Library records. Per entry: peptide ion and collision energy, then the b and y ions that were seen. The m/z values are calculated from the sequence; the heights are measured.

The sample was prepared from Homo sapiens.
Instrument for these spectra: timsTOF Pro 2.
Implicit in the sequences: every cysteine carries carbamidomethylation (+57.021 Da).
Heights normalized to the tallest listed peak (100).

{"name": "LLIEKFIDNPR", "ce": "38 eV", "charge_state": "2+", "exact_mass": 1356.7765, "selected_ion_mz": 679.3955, "peakList": [[761.394, 100, "y6"], [386.215, 63, "y3"], [889.489, 62, "y7"], [501.242, 57, "y4"], [340.259, 55, "b3"], [972.576, 54, "b8"], [614.326, 54, "y5"], [227.175, 53, "b2"], [1018.532, 48, "y8"], [744.465, 46, "b6"], [1244.700, 42, "y10"], [469.302, 41, "b4"], [1131.616, 39, "y9"], [857.549, 38, "b7"], [597.397, 24, "b5"]]}

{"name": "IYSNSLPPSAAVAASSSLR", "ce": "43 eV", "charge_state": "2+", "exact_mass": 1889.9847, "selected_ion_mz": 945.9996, "peakList": [[478.230, 100, "b4"], [1213.654, 89, "y13"], [565.262, 86, "b5"], [277.155, 86, "b2"], [775.398, 72, "b7"], [790.442, 72, "y8"], [691.373, 69, "y7"], [678.346, 68, "b6"], [932.516, 66, "y10"], [1116.601, 57, "y12"], [1030.520, 52, "b10"], [1101.557, 51, "b11"], [620.336, 50, "y6"], [861.479, 35, "y9"]]}

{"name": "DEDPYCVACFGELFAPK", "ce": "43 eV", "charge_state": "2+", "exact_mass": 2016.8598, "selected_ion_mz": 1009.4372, "peakList": [[1110.387, 100, "b9"], [620.220, 89, "b5"], [575.355, 78, "y5"], [360.104, 73, "b3"], [244.166, 66, "y2"], [457.157, 65, "b4"], [704.398, 64, "y6"], [761.419, 64, "y7"], [908.488, 57, "y8"], [1257.455, 55, "b10"], [1068.518, 54, "y9"], [1238.624, 54, "y11"], [879.319, 44, "b7"], [1139.555, 38, "y10"], [780.250, 35, "b6"], [950.356, 30, "b8"], [1561.718, 23, "y13"]]}

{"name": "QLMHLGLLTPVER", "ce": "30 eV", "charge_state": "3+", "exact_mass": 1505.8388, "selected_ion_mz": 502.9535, "peakList": [[601.330, 100, "y5"], [567.835, 77, "y10(2+)"], [500.283, 46, "y4"], [510.249, 41, "b4"], [623.333, 38, "b5"], [884.520, 35, "y8"], [827.499, 31, "y7"], [714.414, 29, "y6"], [403.230, 27, "y3"], [680.355, 24, "b6"]]}

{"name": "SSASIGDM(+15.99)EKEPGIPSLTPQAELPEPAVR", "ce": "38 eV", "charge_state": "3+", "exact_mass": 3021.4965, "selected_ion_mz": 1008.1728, "peakList": [[802.936, 100, "y15(2+)"], [442.277, 91, "y4"], [1057.010, 85, "b21(2+)"], [710.893, 83, "y13(2+)"], [908.935, 83, "b18(2+)"], [654.351, 73, "y12(2+)"], [709.827, 72, "b14(2+)"], [603.828, 66, "y11(2+)"], [981.536, 62, "y9"], [858.411, 61, "b17(2+)"], [1178.073, 60, "b23(2+)"], [668.373, 52, "y6"], [1109.595, 51, "y10"], [1151.489, 40, "b11"], [446.225, 38, "b5"], [1206.648, 34, "y11"], [781.457, 31, "y7"]]}

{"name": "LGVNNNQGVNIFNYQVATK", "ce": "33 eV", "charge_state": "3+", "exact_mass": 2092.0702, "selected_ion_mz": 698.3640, "peakList": [[612.310, 100, "b6"], [599.317, 60, "y10(2+)"], [248.160, 55, "y2"], [823.431, 55, "y7"], [1083.583, 53, "y9"], [896.458, 50, "b9"], [648.851, 44, "y11(2+)"], [1010.501, 43, "b10"], [319.198, 38, "y3"], [546.325, 37, "y5"], [418.266, 33, "y4"], [970.499, 32, "y8"], [1123.585, 32, "b11"], [797.390, 28, "b8"], [741.391, 27, "y13(2+)"], [740.369, 26, "b7"], [709.388, 26, "y6"], [1197.626, 23, "y10"]]}

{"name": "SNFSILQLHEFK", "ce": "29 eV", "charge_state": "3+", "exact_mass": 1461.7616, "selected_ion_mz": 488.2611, "peakList": [[673.367, 100, "y5"], [549.267, 82, "b5"], [801.425, 72, "y6"], [914.509, 61, "y7"], [1027.594, 60, "y8"], [557.816, 49, "y9(2+)"], [560.283, 49, "y4"], [423.224, 38, "y3"]]}

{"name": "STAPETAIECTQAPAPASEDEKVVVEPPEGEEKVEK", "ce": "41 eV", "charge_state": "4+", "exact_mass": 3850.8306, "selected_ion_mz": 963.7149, "peakList": [[571.290, 100, "y10(2+)"], [486.219, 89, "b5"], [1282.142, 67, "y24(2+)"], [1114.052, 62, "y20(2+)"], [900.431, 50, "b9"], [1162.579, 50, "y21(2+)"], [761.404, 44, "y6"], [771.388, 38, "b8"], [1141.573, 38, "y10"], [1270.616, 36, "y11"], [658.304, 35, "b7"], [1246.624, 35, "y23(2+)"], [1360.605, 30, "b13"], [587.267, 29, "b6"], [1192.550, 29, "b23(2+)"]]}

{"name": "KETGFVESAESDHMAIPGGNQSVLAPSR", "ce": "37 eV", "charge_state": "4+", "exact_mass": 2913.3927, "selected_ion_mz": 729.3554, "peakList": [[642.393, 100, "y6"], [543.325, 71, "y5"], [866.896, 69, "b16(2+)"], [729.425, 65, "y7"], [430.241, 58, "y4"], [591.815, 47, "y12(2+)"], [810.354, 46, "b15(2+)"], [709.315, 41, "b13(2+)"], [365.216, 37, "y7(2+)"], [774.835, 37, "b14(2+)"], [662.351, 37, "b6"], [791.393, 34, "b7"], [971.527, 34, "y9"], [1029.465, 30, "b20(2+)"], [1085.570, 27, "y11"], [943.933, 25, "b18(2+)"], [1280.564, 24, "b12"], [396.200, 22, "b7(2+)"], [857.484, 20, "y8"], [359.204, 18, "y3"]]}